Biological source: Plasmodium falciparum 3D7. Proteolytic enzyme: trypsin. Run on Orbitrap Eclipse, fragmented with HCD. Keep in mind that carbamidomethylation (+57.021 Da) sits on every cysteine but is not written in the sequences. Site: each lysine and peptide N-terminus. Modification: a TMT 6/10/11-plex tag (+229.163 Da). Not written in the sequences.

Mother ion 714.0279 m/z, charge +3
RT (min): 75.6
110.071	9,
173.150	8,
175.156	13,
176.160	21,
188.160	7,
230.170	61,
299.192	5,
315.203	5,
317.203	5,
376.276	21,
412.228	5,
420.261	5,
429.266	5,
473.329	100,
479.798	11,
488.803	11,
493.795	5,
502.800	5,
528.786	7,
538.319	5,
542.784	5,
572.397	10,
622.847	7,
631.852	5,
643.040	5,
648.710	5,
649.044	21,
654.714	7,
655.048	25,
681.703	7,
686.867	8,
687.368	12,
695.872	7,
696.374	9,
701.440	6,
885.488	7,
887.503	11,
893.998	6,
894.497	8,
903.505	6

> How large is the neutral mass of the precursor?
The expression (m/z − 1.00728) × 3 evaluates to 2139.062 Da.

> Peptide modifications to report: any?
Yes, report phosphorylation on S1 and phosphorylation on S3.

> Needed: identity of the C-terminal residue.
Lysine, i.e. K.

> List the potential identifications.
S(ph)KS(ph)NFAGEEVPK
Conf.: 99%

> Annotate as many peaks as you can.
y1 +K at 376.276; y2 +P at 473.329; y3 +V at 572.397; y4 +E at 701.440; y6 +GE at 887.503; b3-H3PO4++ at 412.228; b5-H3PO4++ at 542.784; whole tag at 230.170